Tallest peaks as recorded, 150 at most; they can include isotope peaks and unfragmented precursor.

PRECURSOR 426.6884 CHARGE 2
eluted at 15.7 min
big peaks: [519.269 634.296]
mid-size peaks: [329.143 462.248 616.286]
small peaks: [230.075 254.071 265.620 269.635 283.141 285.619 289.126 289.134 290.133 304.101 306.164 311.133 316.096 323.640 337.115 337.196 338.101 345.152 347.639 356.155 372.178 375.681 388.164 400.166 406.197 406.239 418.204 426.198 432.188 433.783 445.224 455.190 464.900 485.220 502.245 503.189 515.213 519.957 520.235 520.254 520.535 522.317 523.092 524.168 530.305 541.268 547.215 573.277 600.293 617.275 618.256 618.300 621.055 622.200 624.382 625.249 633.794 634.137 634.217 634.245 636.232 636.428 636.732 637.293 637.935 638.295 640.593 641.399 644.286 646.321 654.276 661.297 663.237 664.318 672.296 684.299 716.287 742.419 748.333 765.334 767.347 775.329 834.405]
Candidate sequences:
1. SMDGGVMR (prob. 99%)
Modifications: none
Chemical formula: C32H57N11O12S2
Calculated mass: 851.3630 Da
Error: -0.8 ppm
Intensity explained: 66%
Bonds covered: 5 of 7
Source protein: Copper(I)-binding protein (CCNA_03617, A0A0H3CFF5)
Protein positions: 73-80
Annotation: 230.075 (int DGG), 289.134 (y2-NH3), 316.096 (b3-H2O), 329.143 (int DGGV), 445.224 (y4-NH3), 462.248 (y4), 502.245 (y5-NH3), 519.269 (y5), 547.215 (b6), 616.286 (y6-H2O), 617.275 (y6-NH3), 634.296 (y6), 765.334 (y7)

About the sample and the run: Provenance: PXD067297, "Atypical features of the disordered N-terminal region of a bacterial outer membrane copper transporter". Source species: Caulobacter vibrioides NA1000. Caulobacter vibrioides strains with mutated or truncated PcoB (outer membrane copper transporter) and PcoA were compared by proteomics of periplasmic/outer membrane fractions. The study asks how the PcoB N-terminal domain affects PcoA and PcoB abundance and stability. Sample conditions: strain: NA1000; medium: PYE. Enzyme used for proteolysis: trypsin. Acquisition was done on timsTOF Pro.